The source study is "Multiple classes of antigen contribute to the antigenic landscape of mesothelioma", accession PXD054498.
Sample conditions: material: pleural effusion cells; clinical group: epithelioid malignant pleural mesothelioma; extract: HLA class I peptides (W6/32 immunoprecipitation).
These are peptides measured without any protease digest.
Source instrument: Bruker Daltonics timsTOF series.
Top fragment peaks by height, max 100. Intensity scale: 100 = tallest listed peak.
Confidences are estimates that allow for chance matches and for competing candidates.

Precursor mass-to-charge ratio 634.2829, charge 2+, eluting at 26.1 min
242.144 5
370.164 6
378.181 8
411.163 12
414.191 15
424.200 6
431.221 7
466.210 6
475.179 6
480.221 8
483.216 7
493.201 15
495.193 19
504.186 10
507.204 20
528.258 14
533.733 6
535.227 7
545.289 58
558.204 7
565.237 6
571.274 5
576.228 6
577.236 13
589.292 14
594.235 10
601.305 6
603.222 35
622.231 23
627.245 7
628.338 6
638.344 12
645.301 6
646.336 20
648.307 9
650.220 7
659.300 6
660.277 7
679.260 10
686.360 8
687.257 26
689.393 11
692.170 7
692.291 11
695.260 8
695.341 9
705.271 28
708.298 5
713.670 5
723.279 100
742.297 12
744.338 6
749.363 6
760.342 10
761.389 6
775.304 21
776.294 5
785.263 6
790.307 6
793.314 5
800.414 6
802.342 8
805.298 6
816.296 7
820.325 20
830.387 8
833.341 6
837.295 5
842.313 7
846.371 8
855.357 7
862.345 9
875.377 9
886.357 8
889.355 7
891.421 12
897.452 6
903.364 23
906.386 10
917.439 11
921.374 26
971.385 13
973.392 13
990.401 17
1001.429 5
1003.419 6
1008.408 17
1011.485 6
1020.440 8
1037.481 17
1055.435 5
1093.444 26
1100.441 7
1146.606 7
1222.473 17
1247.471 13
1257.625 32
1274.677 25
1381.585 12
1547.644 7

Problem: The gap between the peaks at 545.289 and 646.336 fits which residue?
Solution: Peak-to-peak difference 101.047; matches threonine (T), residue mass 101.048.

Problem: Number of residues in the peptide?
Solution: 11 residues.

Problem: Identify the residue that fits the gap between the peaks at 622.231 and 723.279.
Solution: Observed difference: 101.048. Matching residue: threonine (T). Residue mass: 101.048.

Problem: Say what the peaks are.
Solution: 545.289 (y5); 646.336 (y6 +T); 1037.481 (y9 +FED); 507.204 (b4); 622.231 (b5 +D); 723.279 (b6 +T); 820.325 (b7 +P); 921.374 (b8 +T); 1008.408 (b9 +S); 242.144 (y2-H2O); 528.258 (y5-NH3); 744.338 (y7-NH3); 1020.440 (y9-NH3); 705.271 (b6-H2O); 903.364 (b8-H2O); 990.401 (b9-H2O); 594.235 (a5); 414.191 (int. PTSQ)

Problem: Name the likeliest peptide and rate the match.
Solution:
- TEFEDTPTSQL - 0.99

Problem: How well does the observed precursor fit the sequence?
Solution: Theory gives m/z 634.2881; the error is then -8.1 ppm.

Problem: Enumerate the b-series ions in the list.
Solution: b4, b5, b6, b7, b8 and b9.